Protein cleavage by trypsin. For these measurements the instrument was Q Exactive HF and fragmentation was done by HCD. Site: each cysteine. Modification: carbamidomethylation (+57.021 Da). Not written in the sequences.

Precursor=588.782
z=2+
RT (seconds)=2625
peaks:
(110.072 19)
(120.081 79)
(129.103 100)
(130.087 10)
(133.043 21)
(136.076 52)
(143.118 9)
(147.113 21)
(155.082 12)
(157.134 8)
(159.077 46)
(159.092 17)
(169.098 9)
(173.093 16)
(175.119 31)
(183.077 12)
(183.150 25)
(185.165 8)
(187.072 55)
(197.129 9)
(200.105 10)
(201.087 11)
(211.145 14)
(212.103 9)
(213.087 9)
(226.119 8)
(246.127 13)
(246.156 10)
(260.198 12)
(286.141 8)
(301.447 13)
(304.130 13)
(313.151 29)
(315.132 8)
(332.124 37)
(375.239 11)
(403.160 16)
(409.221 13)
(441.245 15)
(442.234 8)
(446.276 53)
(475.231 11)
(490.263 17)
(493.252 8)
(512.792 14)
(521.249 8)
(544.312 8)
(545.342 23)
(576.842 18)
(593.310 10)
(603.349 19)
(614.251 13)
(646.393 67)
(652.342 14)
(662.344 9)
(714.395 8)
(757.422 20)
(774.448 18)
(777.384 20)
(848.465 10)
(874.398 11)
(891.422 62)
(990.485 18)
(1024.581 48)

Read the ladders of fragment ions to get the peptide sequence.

With m/z 588.782 and charge 2+, the precursor has a neutral mass of 1175.549 Da.

y series, C-terminal residue first, counted from water plus a proton (19.018):
y1 147.113: +128.095 = K
y2 260.198: +113.085 = L/I
y3 446.276: +186.078 = W
y5 662.344: +216.068 = a gap that could be D + T, or E + S
y6 777.384: +115.040 = D
y7 891.422: +114.038 = N
y8 990.485: +99.063 = V
From the last y ion up to MH+: 186.07 = a gap that could be W, or A + D, or E + G

Reading the b ions from the N-terminus, with a proton (1.007) as the start:
b 187.072: +186.065 = a gap that could be W, or A + D, or E + G
b 286.141: +99.069 = V

So far the sequence reads {186.065}VND{216.068}WLK, with masses in place of the unread parts. Mass does not tell L from I, so L stands for either.

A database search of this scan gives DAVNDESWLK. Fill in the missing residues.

The gap of 186.065 is DA, calculated 186.064.
The gap of 216.068 is ES, calculated 216.075.
Whole peptide: calculated 1175.546 Da, measured 1175.549.

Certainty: near certain, 99%
Labelled peaks: 129.103 y1-H2O, 130.087 y1-NH3, 147.113 y1, 159.077 a2, 159.092 immonium W, 187.072 b2, 260.198 y2, 286.141 b3, 403.160 internal-ESW, 446.276 y3, 662.344 y5, 777.384 y6, 874.398 y7-NH3, 891.422 y7, 990.485 y8